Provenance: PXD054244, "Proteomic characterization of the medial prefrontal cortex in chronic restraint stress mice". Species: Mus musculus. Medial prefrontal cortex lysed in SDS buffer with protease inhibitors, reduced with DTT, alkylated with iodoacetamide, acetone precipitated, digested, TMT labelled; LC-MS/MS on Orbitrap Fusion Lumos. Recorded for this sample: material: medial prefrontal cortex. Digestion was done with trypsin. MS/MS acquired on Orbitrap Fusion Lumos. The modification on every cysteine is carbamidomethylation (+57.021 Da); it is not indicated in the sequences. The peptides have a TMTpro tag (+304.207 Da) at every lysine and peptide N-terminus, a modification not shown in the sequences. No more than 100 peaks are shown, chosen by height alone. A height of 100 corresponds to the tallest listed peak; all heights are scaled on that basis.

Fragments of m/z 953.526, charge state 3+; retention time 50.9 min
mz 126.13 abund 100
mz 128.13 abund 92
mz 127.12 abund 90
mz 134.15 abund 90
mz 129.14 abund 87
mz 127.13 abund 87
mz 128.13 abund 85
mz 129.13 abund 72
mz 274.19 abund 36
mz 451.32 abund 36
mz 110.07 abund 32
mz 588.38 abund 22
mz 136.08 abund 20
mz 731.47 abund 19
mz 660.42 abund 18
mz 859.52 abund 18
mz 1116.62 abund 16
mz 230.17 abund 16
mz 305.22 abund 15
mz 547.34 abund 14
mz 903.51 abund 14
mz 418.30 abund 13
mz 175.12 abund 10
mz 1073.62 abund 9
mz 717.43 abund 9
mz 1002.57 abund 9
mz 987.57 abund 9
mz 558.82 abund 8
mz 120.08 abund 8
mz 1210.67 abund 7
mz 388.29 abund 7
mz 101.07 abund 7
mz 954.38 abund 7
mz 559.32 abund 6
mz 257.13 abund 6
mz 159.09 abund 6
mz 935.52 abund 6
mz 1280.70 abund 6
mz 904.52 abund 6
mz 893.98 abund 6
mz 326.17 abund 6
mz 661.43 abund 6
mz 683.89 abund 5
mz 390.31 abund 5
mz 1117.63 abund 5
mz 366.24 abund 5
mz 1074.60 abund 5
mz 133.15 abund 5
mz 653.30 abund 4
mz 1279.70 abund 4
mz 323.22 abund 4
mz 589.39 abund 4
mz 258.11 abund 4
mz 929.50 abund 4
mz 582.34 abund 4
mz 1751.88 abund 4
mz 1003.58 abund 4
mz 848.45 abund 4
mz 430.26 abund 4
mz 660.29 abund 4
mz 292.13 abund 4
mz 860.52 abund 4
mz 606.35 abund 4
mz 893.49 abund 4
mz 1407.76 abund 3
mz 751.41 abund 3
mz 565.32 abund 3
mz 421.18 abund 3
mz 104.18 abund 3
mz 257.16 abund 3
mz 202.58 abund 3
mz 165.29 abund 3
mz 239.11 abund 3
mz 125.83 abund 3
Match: LELAQQEYQQLHAVWEHK
Probability: 99%
Monoisotopic mass: 2857.5372 Da; Explained intensity: 84%; Backbone bonds with an ion: 16 of 17; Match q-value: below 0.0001; Protein match: Protein KIBRA (Wwc1, Q5SXA9); Measured neutral mass: 2857.556 Da
Peak identities: 101.07 = imm Q; 110.07 = imm H; 126.13 = reporter ion; 127.12 = reporter ion; 127.13 = reporter ion; 128.13 = reporter ion; 128.13 = reporter ion; 129.13 = reporter ion; 129.14 = reporter ion; 133.15 = reporter ion; 134.15 = reporter ion; 136.08 = imm Y; 159.09 = imm W; 257.13 = int QQ; 258.11 = int QE; 292.13 = int YQ; 305.22 = tag ion; 390.31 = a1+; 418.30 = b1+; 451.32 = y1+; 547.34 = b2+; 588.38 = y2+; 589.39 = y2+ isotope; 660.42 = b3+; 717.43 = y3+; 731.47 = b4+; 859.52 = b5+; 860.52 = b5+ isotope; 893.49 = b12++; 903.51 = y4+; 904.52 = y4+ isotope; 987.57 = b6+; 1002.57 = y5+; 1003.58 = y5+ isotope; 1073.62 = y6+; 1116.62 = b7+; 1210.67 = y7+; 1279.70 = b8+; 1280.70 = b8+ isotope; 1407.76 = b9+